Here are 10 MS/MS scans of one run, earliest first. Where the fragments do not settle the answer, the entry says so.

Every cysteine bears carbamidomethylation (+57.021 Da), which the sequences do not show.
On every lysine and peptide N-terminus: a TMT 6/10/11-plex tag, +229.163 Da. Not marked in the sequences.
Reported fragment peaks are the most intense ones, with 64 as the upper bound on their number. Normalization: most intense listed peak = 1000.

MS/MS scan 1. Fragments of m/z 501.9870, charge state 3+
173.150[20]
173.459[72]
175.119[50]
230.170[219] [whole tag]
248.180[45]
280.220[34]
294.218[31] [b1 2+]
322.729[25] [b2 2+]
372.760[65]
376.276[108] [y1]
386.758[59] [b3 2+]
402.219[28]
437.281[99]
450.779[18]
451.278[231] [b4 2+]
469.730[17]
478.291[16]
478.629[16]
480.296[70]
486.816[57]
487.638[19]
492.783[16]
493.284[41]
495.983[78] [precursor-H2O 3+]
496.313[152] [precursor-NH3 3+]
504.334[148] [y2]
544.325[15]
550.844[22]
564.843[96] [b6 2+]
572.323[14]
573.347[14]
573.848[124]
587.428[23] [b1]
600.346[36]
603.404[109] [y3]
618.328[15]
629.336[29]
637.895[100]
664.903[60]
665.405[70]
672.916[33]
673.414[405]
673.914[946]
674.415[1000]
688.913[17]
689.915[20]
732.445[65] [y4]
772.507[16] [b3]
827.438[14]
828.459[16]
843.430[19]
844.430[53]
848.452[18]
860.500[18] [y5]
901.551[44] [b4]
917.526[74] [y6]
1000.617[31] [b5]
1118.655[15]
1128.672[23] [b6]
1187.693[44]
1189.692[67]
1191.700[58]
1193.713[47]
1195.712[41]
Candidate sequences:
1) KGQEVQK (confidence 99%)
PTMs: only the fixed ones; Cleavages seen: 6 of 6; Protein's organism: Homo sapiens; Measured neutral mass: 1502.939 Da

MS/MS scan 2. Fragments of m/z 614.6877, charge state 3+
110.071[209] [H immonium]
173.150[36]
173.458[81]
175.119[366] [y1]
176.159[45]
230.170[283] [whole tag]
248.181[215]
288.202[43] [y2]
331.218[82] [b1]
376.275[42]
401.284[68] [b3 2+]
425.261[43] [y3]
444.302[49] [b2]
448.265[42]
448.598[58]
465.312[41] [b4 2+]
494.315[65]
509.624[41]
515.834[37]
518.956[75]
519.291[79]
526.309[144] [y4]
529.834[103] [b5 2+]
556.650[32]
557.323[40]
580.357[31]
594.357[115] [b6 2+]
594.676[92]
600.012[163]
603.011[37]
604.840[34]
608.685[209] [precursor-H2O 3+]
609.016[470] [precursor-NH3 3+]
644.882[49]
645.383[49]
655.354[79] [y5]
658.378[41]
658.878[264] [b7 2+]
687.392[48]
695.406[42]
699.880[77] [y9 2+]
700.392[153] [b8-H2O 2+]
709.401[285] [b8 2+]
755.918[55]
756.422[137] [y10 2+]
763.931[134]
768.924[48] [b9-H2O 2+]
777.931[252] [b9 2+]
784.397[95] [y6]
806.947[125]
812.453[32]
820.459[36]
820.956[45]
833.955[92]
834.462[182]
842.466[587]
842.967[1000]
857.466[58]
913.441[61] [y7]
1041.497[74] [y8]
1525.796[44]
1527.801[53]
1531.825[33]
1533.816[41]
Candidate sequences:
1) TLKQEEETHIR (confidence 99%)
PTMs: only the fixed ones; Cleavages seen: 10 of 10; Protein's organism: Homo sapiens; Measured neutral mass: 1841.041 Da

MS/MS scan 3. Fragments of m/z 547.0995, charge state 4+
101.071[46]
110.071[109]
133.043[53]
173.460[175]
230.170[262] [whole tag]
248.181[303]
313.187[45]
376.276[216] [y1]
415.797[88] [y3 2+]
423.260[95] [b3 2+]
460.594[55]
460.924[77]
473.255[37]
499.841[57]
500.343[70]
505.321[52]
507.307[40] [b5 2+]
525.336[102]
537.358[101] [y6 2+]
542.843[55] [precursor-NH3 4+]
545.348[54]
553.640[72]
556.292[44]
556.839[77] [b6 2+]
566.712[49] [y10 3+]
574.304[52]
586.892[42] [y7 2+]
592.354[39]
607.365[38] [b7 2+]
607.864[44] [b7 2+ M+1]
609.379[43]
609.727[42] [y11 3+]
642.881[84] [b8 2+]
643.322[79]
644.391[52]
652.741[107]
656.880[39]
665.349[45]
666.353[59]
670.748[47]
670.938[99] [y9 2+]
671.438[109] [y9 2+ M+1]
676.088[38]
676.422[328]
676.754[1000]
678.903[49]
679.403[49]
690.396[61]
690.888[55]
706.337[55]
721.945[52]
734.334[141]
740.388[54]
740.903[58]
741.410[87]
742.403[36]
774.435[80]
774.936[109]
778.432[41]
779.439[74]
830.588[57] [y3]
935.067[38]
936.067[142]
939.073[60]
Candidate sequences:
1) EEKPAVTAAPKK (confidence 99%)
PTMs: only the fixed ones; Cleavages seen: 9 of 11; Protein's organism: Homo sapiens; Measured neutral mass: 2184.369 Da

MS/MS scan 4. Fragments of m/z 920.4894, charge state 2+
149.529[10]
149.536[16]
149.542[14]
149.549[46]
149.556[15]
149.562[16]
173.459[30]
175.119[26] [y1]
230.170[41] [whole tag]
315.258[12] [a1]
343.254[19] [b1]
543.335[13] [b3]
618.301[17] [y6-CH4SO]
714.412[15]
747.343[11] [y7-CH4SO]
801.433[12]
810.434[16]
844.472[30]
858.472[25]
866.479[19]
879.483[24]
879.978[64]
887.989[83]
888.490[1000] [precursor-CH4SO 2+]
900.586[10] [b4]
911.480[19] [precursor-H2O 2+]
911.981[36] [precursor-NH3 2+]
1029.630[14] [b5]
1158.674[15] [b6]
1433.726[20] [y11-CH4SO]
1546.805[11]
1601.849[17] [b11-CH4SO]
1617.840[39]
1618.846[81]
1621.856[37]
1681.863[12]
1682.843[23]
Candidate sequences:
1) LAEKEETGMAM[Oxidation]R (confidence 50%)
2) LAEKEETGM[Oxidation]AMR (confidence 40%)
Protein's organism: Homo sapiens; Measured neutral mass: 1838.964 Da

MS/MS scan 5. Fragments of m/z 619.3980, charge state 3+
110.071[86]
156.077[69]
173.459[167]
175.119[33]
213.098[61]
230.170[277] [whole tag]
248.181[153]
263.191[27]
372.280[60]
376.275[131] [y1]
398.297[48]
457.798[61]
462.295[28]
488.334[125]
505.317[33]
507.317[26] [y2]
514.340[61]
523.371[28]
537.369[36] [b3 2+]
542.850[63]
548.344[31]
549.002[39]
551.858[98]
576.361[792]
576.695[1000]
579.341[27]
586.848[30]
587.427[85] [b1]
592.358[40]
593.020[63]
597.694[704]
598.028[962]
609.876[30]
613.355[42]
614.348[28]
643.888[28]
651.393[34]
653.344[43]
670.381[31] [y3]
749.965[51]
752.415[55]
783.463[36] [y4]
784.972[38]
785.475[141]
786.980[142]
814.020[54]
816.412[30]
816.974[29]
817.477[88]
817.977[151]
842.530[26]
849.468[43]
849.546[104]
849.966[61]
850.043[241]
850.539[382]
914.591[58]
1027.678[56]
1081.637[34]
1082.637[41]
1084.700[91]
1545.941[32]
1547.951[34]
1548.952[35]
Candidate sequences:
1) KKEIYMK (confidence 90%)
PTMs: only the fixed ones; Cleavages seen: 5 of 6; Protein's organism: Homo sapiens; Measured neutral mass: 1855.172 Da

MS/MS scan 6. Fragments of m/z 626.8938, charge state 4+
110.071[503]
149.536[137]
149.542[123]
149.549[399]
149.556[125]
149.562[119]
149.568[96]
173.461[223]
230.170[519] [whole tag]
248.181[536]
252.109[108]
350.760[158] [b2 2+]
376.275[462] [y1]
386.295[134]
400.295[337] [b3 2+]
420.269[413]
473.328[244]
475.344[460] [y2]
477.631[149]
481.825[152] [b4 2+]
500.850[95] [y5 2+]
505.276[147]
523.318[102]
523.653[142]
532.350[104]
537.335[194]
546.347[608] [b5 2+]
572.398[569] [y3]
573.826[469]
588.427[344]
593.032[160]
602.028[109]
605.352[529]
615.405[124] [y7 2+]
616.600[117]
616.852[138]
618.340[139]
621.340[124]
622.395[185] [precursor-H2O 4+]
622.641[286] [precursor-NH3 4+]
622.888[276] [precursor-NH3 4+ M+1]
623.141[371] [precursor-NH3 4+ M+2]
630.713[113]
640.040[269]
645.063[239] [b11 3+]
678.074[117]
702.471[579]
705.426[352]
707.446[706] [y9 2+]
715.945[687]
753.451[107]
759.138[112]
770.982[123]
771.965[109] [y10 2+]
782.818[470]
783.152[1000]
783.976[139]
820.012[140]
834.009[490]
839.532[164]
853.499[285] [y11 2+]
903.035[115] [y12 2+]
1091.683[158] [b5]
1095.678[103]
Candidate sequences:
1) KLVYEPSTQAKPVK (confidence 99%)
PTMs: only the fixed ones; Cleavages seen: 9 of 13; Protein's organism: Homo sapiens; Measured neutral mass: 2503.546 Da

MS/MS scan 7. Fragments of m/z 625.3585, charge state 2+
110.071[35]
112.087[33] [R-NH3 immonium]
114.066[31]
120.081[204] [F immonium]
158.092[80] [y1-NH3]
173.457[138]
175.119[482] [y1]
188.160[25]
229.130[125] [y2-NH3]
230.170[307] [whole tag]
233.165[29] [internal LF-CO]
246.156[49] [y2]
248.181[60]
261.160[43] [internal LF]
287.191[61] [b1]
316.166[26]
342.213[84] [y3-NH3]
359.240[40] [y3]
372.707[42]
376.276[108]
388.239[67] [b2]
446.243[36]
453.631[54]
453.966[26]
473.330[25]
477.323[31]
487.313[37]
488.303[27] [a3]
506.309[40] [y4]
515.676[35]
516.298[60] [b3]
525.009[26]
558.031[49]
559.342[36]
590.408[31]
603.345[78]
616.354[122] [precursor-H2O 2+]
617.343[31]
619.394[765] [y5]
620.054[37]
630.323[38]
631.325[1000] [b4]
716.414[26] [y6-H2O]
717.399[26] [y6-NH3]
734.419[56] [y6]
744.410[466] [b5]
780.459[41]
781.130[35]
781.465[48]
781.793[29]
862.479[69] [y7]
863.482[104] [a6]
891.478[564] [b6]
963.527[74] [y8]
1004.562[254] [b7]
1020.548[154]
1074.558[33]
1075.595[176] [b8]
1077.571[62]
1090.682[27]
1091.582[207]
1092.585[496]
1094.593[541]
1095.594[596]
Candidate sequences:
1) GTQDLFLAR (confidence 99%)
PTMs: only the fixed ones; Cleavages seen: 8 of 8; Protein's organism: Homo sapiens; Measured neutral mass: 1248.702 Da

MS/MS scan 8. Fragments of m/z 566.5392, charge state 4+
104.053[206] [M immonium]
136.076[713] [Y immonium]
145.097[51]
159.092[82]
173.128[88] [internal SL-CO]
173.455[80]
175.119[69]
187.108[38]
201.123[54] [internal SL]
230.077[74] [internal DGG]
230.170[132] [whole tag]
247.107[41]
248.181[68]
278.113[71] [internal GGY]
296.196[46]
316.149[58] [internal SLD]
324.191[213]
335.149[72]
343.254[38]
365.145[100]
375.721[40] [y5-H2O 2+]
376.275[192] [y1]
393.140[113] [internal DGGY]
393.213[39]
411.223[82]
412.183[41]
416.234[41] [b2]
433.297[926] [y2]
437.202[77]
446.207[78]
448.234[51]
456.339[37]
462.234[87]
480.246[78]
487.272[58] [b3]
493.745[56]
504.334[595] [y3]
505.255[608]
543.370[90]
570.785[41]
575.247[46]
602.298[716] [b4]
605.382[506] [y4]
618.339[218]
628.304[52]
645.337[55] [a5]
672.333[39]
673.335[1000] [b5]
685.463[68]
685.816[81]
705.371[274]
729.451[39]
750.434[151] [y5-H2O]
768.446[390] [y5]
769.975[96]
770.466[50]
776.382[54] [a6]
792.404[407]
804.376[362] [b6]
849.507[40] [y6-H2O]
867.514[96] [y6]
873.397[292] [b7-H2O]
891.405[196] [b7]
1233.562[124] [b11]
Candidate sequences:
1) GEADAMSLDGGYVYTAGK (confidence 99%)
PTMs: only the fixed ones; Cleavages seen: 13 of 17; Protein's organism: Homo sapiens; Measured neutral mass: 2262.128 Da

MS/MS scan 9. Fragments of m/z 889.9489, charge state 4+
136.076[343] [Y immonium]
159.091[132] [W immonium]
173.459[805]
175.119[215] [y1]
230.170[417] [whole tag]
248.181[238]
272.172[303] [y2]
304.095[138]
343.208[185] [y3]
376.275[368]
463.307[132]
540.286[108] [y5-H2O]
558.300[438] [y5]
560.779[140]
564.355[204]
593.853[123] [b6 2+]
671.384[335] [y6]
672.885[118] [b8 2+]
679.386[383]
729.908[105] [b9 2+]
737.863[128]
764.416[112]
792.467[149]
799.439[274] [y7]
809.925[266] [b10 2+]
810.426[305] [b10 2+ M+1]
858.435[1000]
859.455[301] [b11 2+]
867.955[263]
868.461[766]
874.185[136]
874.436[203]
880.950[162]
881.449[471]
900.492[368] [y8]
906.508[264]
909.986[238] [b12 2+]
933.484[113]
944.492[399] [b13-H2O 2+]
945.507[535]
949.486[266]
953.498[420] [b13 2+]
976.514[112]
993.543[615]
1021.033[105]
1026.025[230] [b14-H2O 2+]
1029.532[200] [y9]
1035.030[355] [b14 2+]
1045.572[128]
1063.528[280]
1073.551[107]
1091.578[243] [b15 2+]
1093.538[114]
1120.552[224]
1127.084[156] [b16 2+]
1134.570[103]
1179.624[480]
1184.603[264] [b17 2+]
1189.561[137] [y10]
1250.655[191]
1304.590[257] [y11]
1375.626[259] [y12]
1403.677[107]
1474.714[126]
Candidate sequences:
1) AWEVNKGTNCVTSYLADCETQLSQAPR (confidence 99%)
PTMs: only the fixed ones; Cleavages seen: 19 of 26; Protein's organism: Homo sapiens; Measured neutral mass: 3555.766 Da

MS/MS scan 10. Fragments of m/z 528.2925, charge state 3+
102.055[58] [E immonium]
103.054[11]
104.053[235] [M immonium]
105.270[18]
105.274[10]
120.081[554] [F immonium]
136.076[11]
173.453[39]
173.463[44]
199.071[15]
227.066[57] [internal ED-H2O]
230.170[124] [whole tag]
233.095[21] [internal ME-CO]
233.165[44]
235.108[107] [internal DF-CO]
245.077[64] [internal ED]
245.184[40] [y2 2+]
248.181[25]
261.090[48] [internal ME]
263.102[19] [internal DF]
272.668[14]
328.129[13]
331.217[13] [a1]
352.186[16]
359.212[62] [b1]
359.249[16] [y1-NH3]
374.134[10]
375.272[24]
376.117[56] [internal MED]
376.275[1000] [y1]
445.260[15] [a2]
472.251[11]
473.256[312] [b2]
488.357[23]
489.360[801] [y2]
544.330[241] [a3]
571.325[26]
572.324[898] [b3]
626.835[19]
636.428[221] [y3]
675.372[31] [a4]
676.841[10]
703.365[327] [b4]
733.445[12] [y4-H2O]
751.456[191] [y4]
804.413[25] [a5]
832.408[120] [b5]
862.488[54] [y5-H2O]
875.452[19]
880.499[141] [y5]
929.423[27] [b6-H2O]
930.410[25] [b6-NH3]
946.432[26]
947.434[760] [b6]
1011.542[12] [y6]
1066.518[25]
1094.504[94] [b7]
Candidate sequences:
1) ENVMEDFLK (confidence 99%)
PTMs: only the fixed ones; Cleavages seen: 8 of 8; Protein's organism: Homo sapiens; Measured neutral mass: 1581.856 Da

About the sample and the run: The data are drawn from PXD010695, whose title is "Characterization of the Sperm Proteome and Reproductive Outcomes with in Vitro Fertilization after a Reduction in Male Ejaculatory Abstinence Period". The analysed material came from Homo sapiens. Conditions of this sample: material: sperm from semen; clinical group: normal. The proteins had been digested by trypsin. Peptides were fragmented with HCD and the spectra were recorded on Orbitrap Fusion.